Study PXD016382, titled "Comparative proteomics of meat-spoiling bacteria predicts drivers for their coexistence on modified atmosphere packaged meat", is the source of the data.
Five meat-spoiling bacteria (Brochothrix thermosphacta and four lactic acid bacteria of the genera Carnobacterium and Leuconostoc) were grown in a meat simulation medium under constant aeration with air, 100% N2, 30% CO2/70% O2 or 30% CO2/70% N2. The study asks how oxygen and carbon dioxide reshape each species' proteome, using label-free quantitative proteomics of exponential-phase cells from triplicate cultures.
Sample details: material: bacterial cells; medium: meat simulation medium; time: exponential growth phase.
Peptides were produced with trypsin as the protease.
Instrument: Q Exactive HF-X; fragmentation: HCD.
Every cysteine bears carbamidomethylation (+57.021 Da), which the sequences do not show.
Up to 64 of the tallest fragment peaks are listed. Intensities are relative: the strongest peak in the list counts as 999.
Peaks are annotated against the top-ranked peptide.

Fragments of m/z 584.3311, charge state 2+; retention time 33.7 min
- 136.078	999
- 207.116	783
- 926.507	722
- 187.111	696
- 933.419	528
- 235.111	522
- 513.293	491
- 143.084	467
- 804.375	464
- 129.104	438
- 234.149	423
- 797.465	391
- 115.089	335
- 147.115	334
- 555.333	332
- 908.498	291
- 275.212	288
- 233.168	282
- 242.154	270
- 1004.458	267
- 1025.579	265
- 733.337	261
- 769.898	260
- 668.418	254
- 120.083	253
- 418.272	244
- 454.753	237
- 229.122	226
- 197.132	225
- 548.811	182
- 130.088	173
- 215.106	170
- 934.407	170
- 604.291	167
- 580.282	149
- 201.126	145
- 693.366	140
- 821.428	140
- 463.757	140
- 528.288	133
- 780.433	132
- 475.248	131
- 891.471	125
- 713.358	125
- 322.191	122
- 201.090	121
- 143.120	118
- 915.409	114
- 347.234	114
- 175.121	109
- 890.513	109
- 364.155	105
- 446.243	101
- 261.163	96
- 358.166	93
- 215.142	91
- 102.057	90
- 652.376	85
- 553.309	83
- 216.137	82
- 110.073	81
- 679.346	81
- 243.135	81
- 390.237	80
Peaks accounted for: 147.115 [y1], 234.149 [y2], 347.234 [y3], 418.272 [y4], 555.333 [y5], 668.418 [y6], 797.465 [y7], 926.507 [y8], 463.757 [y8++], 1025.579 [y9], 513.293 [y9++], 548.811 [y10++], 143.084 [b2], 242.154 [b3], 821.428 [b8], 129.104 [y1-H2O], 130.088 [y1-NH3], 216.137 [y2-H2O], 780.433 [y7-NH3], 908.498 [y8-H2O], 454.753 [y8-H2O++], 115.089 [a2], 322.191 [int(LHA)], 358.166 [int(VEE)], 102.057 [imm E], 110.073 [imm H]
Possible sequences:
1. AAVEELHAISK (confident, 99%)
PTMs: none; Chemical formula: C51H86N14O17; Theoretical neutral mass: 1166.6295 Da; Precursor error: +15.5 ppm; Intensity explained: 44%; Cleavages seen: 10 of 10